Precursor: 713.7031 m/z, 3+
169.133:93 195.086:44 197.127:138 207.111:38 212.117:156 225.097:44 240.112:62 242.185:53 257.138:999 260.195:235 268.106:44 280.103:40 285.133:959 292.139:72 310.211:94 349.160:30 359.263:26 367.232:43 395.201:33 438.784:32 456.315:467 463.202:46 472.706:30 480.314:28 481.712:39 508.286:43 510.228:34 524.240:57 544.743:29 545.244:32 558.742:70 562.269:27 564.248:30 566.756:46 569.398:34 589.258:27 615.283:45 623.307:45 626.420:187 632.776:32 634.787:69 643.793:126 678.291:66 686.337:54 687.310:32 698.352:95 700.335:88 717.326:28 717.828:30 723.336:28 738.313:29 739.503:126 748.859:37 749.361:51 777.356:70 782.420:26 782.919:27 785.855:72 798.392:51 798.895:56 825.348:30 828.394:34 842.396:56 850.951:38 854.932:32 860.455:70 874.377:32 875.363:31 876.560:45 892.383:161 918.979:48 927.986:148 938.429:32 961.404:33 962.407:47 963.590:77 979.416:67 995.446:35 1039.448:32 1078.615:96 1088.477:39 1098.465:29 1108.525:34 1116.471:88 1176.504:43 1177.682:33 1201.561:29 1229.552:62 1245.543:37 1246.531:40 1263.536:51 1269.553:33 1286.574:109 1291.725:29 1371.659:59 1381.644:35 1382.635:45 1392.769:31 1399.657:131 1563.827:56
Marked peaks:
260.195	y2 +LK
359.263	y3 +V
456.315	y4 +P
569.398	y5 +L
626.420	y6 +G
739.503	y7 +L
876.560	y8 +H
438.784	y8^2
963.590	y9 +S
1078.615	y10 +D
1177.682	y11 +V
1291.725	y12 +N
1392.769	y13 +T
1563.827	y15 +GN
782.420	y15^2
850.951	y16^2 +H
927.986	y18^2 +PG
285.133	b2 +HF
962.407	b9
481.712	b9^2
1176.504	b11 +VD
1263.536	b12 +S
785.855	b15^2 +HLG
842.396	b16^2 +L
242.185	y2-H2O
918.979	y18-H2O^2
472.706	b9-H2O^2
1245.543	b12-H2O
257.138	a2
169.133	int. PV-CO
195.086	int. GH
197.127	int. PV
225.097	int. SH
292.139	int. PGH
310.211	int. LPV
349.160	int. PGHG
367.232	int. GLPV
395.201	int. SHLG
463.202	int. PGHGN
564.248	int. PGHGNT
782.919	y15^2+i
Best candidate: HFPGHGNTNVDSHLGLPVLK
Confidence: 99%
Other candidates: -
Modifications: none
Precursor mass error: -6.8 ppm
Backbone bonds with an ion: 15 of 19
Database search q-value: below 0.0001
Source protein: beta-N-acetylhexosaminidase (Fjoh_2118, A5FI29)
Species: Flavobacterium johnsoniae
Order not shown by the fragments: H1-F2, P3-G4, G6-N7, L19-K20

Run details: The origin of the sample is Flavobacterium johnsoniae UW101. Experimental condition: strain: UW101; material: soluble fraction; extract: SDS-PAGE gel bands, trypsin digest. Cleavage enzyme: trypsin. Instrument used: Orbitrap Fusion Lumos.